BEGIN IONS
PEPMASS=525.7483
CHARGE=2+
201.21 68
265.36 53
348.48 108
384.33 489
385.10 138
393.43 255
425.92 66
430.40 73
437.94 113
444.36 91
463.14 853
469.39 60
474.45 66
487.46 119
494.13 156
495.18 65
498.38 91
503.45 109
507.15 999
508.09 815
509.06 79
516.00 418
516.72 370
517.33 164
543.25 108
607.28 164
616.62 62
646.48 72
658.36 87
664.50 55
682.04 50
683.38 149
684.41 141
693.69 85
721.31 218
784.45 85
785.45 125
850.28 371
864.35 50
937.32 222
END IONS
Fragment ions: y5 (607.28); y6 (721.31); y7 (850.28); y7 2+ (425.92); y8 (937.32); y8 2+ (469.39); b2 (201.21); b4 (444.36); b5 (543.25); b6 (658.36); prec-H2O 2+ (516.72)
Plausible peptides: {"ISENVDSMR": 0.99}
Modifications: none; Chemical formula: C41H71N13O17S; Calculated mass: 1049.4812 Da; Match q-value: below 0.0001; Protein: Nucleoporin Nup58 (BEMITA_LOCUS7923, A0A9P0ACU3); Neutral mass: 1049.482 Da; Order not shown by the fragments: S7-R9

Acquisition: The sample derives from Bemisia tabaci. The sample: material: whole adult insects; medium: cotton seedlings. Cleaved with trypsin. Instrument of acquisition: LTQ Orbitrap Velos. MS2 resolution: low (0.5 m/z tolerance).